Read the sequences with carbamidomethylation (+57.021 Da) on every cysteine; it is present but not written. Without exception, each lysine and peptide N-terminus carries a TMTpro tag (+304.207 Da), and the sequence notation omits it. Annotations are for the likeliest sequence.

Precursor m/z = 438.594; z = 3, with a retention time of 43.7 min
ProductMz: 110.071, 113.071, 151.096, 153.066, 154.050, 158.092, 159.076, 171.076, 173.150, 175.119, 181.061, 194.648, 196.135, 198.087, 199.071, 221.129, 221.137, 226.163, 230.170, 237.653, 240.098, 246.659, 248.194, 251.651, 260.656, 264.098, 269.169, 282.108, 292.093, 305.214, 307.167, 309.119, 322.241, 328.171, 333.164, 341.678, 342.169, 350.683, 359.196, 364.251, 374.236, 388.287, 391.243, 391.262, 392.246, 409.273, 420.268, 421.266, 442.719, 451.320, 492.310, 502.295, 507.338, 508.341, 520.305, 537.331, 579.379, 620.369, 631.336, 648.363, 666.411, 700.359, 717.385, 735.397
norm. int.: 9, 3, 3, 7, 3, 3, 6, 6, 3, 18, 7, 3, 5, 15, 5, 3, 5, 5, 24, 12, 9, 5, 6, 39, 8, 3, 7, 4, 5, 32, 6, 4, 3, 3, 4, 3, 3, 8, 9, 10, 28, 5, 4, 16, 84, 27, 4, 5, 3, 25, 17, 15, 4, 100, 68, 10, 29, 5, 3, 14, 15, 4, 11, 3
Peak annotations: 451.320 (y1 +K); 226.163 (y1 2+); 508.341 (y2 +G); 579.379 (y3 +A); 666.411 (y4 +S); 392.246 (b1 +S); 520.305 (b2 +Q); 648.363 (b3 +Q); 735.397 (b4 +S); 502.295 (b2-H2O); 631.336 (b3-NH3); 717.385 (b4-H2O); 364.251 (a1); 492.310 (a2); 620.369 (a3); 159.076 (int. SA); 305.214 (cleaved tag)
First choice: SQQSAGK - 0.99
Modified residues: only the fixed ones | Calculated monoisotopic mass: 1312.7596 Da | Matched intensity: 54% | Bonds covered: 6 of 6 | Protein's organism: Homo sapiens | Observed mass: 1312.760 Da | Order not fixed by the main ion series: none

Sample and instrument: Sample origin: Homo sapiens. Cleavage enzyme: trypsin. Spectra were recorded on Orbitrap Exploris 480 using HCD fragmentation.